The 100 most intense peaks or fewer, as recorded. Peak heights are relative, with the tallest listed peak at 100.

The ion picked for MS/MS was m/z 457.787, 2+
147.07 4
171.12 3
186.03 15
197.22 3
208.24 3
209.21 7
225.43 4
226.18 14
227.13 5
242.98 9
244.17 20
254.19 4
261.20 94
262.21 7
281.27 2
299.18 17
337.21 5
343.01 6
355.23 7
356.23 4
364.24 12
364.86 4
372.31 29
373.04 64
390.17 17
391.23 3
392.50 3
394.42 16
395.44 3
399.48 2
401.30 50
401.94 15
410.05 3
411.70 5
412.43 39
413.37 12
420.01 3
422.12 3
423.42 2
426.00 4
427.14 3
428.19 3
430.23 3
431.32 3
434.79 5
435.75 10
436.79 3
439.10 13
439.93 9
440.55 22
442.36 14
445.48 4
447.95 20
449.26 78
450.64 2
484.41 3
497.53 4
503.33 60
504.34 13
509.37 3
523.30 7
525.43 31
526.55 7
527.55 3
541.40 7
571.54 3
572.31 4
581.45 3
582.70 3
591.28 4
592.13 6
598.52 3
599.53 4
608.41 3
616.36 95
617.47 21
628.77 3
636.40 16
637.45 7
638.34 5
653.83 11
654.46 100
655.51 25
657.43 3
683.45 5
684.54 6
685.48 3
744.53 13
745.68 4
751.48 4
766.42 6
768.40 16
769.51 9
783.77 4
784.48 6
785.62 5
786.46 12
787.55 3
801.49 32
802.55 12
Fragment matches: 147.07 (y1), 261.20 (y2), 390.17 (y3), 503.33 (y4), 616.36 (y5), 744.53 (y6), 373.04 (y6++), 801.49 (y7), 401.30 (y7++), 171.12 (b2), 299.18 (b3), 412.43 (b4), 525.43 (b5), 654.46 (b6), 768.40 (b7), 244.17 (y2-NH3), 784.48 (y7-NH3), 281.27 (b3-H2O), 636.40 (b6-H2O), 751.48 (b7-NH3), 449.26 (precursor-H2O++), 391.23 (y3 isotope), 413.37 (b4 isotope), 504.34 (y4 isotope), 526.55 (b5 isotope), 617.47 (y5 isotope), 655.51 (b6 isotope), 745.68 (y6 isotope), 769.51 (b7 isotope), 802.55 (y7 isotope)
Ranked matches:
  IGKLIENK: confident, 99%
Modified residues: none
Chemical formula: C41H75N11O12
Calculated mass: 913.5597 Da
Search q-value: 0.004
Source protein: Endoplasmic reticulum resident protein 29 (Erp29, P57759)
Residues: 226-233

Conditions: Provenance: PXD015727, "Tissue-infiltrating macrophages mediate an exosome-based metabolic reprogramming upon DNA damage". The sample was taken from Mus musculus. Conditions of this sample: run type: fraction series; material: bone marrow-derived macrophage conditioned medium; medium: serum-free medium; time: 24 hours culture; extract: SDS-PAGE gel slices, in-gel trypsin digest. Peptides were produced with trypsin as the protease. Spectra from LTQ Orbitrap. MS2 resolution: low (0.5 m/z tolerance).